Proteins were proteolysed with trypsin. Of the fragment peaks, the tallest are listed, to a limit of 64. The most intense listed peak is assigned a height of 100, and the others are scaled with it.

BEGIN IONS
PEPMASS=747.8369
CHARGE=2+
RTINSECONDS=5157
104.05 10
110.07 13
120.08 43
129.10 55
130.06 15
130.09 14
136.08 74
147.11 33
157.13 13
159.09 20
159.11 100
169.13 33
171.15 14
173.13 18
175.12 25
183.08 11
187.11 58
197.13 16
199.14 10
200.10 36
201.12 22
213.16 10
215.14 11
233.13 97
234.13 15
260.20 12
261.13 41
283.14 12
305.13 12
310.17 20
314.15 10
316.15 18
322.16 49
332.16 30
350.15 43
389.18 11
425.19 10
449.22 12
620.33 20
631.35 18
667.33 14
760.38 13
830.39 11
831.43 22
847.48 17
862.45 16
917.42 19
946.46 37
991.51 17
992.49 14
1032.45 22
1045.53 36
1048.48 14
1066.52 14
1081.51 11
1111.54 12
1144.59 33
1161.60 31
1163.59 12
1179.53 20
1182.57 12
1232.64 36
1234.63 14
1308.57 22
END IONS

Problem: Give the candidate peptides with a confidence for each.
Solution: SVEFDSYEIDYK [very high, 99%]

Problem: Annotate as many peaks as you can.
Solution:
120.08  immonium F
129.10  y1-H2O
130.09  y1-NH3
136.08  immonium Y
147.11  y1
159.11  a2
187.11  b2
310.17  y2
316.15  b3
667.33  y5
830.39  y6
917.42  y7
1032.45  y8
1179.53  y9
1308.57  y10

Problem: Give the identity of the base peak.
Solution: At m/z 159.11 the ion is a2, which denotes the first 2 residues (SV), charge 1+, minus CO.

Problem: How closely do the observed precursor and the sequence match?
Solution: The calculated m/z is 747.8354, so the error is +2.0 ppm.

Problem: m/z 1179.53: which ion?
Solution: The peak at m/z 1179.53 comes from y9, that is, the last 9 residues (FDSYEIDYK), charge 1+.